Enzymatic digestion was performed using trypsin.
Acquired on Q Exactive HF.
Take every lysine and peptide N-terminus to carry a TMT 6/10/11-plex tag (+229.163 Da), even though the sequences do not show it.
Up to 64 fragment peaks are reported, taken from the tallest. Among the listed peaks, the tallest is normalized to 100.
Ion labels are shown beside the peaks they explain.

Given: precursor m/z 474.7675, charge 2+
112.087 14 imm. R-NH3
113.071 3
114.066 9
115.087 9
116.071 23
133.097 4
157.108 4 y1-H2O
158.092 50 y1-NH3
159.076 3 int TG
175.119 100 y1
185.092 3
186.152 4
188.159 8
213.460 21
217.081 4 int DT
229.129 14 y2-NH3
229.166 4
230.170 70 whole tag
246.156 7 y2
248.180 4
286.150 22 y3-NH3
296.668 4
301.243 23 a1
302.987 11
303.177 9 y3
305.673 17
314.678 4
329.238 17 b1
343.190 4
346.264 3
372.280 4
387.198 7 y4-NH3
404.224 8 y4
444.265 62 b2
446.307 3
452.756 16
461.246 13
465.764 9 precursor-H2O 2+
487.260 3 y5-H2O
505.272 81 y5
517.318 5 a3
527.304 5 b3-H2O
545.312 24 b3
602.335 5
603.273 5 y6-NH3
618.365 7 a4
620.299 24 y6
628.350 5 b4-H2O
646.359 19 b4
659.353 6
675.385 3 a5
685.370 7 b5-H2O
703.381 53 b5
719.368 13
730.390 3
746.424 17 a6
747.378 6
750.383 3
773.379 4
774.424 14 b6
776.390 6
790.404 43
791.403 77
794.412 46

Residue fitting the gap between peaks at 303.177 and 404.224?
Measured gap 101.047 versus residue mass 101.048: a match to threonine (T).

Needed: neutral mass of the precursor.
947.520 Da. Working: subtract the proton mass 1.00728 from the m/z, then multiply by 2.

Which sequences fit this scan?
* VDTTGAR (prob. 0.99)

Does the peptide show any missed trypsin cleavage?
No site was missed.

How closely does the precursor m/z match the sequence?
The calculated m/z is 474.7692, so the error is -3.6 ppm.

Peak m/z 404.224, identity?
m/z 404.224, ion y4, the last 4 residues (TGAR), charge 1+.